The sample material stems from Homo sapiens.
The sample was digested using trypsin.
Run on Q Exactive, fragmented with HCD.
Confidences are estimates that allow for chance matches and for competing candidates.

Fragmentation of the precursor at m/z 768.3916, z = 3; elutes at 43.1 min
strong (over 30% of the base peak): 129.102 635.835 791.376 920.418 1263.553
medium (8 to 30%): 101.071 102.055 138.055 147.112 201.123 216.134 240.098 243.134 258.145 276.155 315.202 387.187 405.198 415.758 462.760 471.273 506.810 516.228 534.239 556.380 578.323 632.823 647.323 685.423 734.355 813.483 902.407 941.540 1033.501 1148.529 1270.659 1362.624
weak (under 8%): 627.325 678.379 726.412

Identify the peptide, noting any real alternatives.
SKVKLEQQVDDLEGSLEQ[+0.9840]EK
Probability: 0.99
Other candidates: none close

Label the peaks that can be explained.
y1 +K at 147.112; y2 +E at 276.155; y3 +Q[+0.9840] at 405.198; y4 +E at 534.239; y5 +L at 647.323; y6 +S at 734.355; y7 +G at 791.376; y8 +E at 920.418; y9 +L at 1033.501; y10 +D at 1148.529; y11 +D at 1263.553; y12 +V at 1362.624; b2 +SK at 216.134; b3 +V at 315.202; b5 +KL at 556.380; b6 +E at 685.423; b7 +Q at 813.483; b8 +Q at 941.540; b8^2+ at 471.273; b10^2+ +VD at 578.323; b11 +D at 1270.659; b11^2+ at 635.835; y1-H2O at 129.102; y2-H2O at 258.145; y3-H2O at 387.187; y4-H2O at 516.228; y8-H2O at 902.407; b8-NH3^2+ at 462.760; b11-NH3^2+ at 627.325; int(SL) at 201.123; int(LE) at 243.134; immonium Q at 101.071; immonium E at 102.055

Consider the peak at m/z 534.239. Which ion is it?
The m/z 534.239 peak is y4, meaning the last 4 residues (EQEK), charge 1+.